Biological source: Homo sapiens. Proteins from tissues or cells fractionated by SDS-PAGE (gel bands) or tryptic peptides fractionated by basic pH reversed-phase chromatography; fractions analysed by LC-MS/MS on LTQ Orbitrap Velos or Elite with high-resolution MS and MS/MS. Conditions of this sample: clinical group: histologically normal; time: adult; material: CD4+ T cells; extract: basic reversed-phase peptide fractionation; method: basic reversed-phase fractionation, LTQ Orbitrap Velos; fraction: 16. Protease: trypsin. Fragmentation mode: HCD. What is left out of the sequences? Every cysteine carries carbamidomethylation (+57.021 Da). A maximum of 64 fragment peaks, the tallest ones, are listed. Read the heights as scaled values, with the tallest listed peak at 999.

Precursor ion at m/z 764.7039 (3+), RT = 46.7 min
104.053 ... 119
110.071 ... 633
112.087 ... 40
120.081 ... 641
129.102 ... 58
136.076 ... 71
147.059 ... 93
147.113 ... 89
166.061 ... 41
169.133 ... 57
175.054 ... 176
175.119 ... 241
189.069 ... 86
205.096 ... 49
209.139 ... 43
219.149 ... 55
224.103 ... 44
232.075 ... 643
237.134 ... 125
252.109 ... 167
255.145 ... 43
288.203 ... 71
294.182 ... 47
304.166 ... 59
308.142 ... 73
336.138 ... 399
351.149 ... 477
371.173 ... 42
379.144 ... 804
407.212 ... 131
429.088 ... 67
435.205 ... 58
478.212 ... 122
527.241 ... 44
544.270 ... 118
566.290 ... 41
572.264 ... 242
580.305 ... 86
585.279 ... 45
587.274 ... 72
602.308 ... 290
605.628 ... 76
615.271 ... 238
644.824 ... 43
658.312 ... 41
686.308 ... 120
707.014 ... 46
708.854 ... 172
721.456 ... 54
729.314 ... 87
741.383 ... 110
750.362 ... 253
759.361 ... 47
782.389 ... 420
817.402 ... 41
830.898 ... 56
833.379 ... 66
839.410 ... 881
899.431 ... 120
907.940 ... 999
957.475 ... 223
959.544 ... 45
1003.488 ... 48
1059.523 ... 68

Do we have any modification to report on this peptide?
Yes, it bears carbamylation on the N-terminus.

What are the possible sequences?
(carb)-MGFVHNFQESNSLRPVACR
Match probability: 99%

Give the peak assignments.
175.119 = y1; 602.308 = y5; 580.305 = y10²⁺; 644.824 = y11²⁺; 708.854 = y12²⁺; 782.389 = y13²⁺; 839.410 = y14²⁺; 907.940 = y15²⁺; 957.475 = y16²⁺; 1059.523 = y18²⁺; 175.054 = b1; 232.075 = b2; 379.144 = b3; 478.212 = b4; 615.271 = b5; 308.142 = b5²⁺; 729.314 = b6; 585.279 = y5-NH3; 741.383 = y6-NH3; 830.898 = y14-NH3²⁺; 899.431 = y15-NH3²⁺; 147.059 = a1; 351.149 = a3; 587.274 = a5; 205.096 = internal GF; 209.139 = internal VH-CO; 237.134 = internal VH; 252.109 = internal HN; 304.166 = internal GFV; 104.053 = M immonium; 110.071 = H immonium; 112.087 = R-NH3 immonium; 120.081 = F immonium